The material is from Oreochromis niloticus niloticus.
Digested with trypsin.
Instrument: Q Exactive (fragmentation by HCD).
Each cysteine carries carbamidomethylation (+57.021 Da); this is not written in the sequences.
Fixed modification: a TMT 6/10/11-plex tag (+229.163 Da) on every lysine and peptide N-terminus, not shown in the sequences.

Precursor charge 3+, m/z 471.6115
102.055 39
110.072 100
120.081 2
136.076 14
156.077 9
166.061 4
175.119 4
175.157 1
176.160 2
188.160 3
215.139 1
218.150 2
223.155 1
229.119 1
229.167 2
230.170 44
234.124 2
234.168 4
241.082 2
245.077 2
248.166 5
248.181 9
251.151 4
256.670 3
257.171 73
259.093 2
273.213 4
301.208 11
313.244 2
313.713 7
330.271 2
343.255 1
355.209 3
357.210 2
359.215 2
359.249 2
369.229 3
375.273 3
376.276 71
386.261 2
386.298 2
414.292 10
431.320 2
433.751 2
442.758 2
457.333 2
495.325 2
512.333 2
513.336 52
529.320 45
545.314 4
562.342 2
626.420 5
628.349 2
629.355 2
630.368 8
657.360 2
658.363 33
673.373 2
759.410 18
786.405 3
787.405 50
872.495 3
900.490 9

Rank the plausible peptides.
ALDEEIHK [99%]

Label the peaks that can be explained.
102.055 Imm-E
110.072 Imm-H
223.155 int IH-CO
229.119 int LD
230.170 cleaved tag
241.082 int EE-H2O
245.077 int DE
251.151 int IH
257.171 y2++
259.093 int EE
273.213 a1
301.208 b1
313.713 y3++
359.249 y1-NH3
369.229 y4-H2O++
376.276 y1
386.298 a2
414.292 b2
433.751 y5-H2O++
442.758 y5++
495.325 y2-H2O
513.336 y2
529.320 b3
626.420 y3
630.368 a4
658.363 b4
759.410 a5
787.405 b5
872.495 a6
900.490 b6

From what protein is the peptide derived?
glutamine--fructose-6-phosphate transaminase (isomerizing) (GFPT1, I3K0Q8), residues 68 to 75.

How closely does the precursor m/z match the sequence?
That is an error of +3.5 ppm, since the calculated m/z is 471.6098.

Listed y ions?
y1, y2, y3 and y5.

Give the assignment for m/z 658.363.
The peak at m/z 658.363 is the ion b4, which here means the first 4 residues (ALDE), charge 1+.